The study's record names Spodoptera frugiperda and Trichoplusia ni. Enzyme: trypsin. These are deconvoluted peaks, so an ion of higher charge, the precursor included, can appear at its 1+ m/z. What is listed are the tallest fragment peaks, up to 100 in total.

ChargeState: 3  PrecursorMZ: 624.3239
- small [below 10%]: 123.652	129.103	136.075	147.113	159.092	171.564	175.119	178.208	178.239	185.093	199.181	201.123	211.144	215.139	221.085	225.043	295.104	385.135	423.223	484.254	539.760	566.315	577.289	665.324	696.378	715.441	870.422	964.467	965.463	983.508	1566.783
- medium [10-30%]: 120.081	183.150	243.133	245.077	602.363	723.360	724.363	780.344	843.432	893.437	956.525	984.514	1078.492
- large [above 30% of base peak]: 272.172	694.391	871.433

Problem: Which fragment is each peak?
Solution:
y1 +R: 175.119
y2 +P: 272.172
y4 +PD: 484.254
y6 +PL: 694.391
b5: 665.324
b6 +D: 780.344
b7 +L: 893.437
b8 +A: 964.467
b9²⁺ +N: 539.760
int PL-CO: 183.150
int PL: 211.144
int PLPD: 423.223
Imm-W: 159.092
b8+i: 965.463

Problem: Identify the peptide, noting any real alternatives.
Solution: WNHNIDLANVPLPDPR - 0.99

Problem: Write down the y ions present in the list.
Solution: y1, y2, y4 and y6.

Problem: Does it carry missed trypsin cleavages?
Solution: No, none.

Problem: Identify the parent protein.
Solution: Protein hunchback (LOC113505611, A0A7E5WUH6, Trichoplusia ni), residues 198 to 213.